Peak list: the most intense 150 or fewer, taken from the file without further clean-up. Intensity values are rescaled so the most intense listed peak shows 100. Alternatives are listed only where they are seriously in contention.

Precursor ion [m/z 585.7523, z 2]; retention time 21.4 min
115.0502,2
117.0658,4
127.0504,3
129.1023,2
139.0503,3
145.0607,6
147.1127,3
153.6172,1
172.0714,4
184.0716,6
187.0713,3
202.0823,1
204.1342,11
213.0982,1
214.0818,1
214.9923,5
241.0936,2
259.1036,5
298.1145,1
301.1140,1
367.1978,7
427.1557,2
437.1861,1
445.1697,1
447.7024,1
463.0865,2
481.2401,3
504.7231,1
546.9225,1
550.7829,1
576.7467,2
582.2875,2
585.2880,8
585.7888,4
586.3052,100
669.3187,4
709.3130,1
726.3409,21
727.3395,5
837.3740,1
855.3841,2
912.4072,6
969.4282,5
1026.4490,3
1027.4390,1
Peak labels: 726.3409 is y7, 204.1342 is y2, 367.1978 is y3, 184.0716 is b3-H2O, 912.4072 is y9, 145.0607 is b2, 727.3395 is y7 13C, 969.4282 is y10, 259.1036 is b4, 117.0658 is a2, 172.0714 is int GGG, 669.3187 is y6, 1026.4490 is y11, 187.0713 is int GQ[+0.9840], 147.1127 is y1, 127.0504 is b2-H2O, 481.2401 is y4, 582.2875 is y5, 576.7467 is precursor-H2O++, 855.3841 is y8, 241.0936 is b4-H2O, 115.0502 is int GG, 129.1023 is y1-H2O, 427.1557 is b6-H2O, 202.0823 is b3, 447.7024 is y9-H2O++, 709.3130 is y7-NH3, 301.1140 is int GGGQ[+0.9840], 837.3740 is y8-H2O, 504.7231 is y11-H2O++, 445.1697 is b6, 298.1145 is b5-H2O
Peptide matches:
1) GSGGGQ[+0.9840]GSTNYGK, probability 0.99
Elemental formula: C46H71N15O21; Theoretical neutral mass: 1169.4949 Da; Mass error: -4.1 ppm; Backbone bonds with an ion: 11 of 12; Protein match: Heterogeneous nuclear ribonucleoprotein A/B (Hnrnpab, Q99020); Residues whose order the peaks leave open: G1-S2

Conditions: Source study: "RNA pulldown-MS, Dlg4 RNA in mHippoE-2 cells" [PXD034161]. Source species: Mus musculus. The sample: strain: mHippoE-2; material: hippocampal cell line lysate; extract: RNA pulldown, streptavidin-agarose, biotin elution. Protease used: trypsin. MS instrument: Q Exactive HF.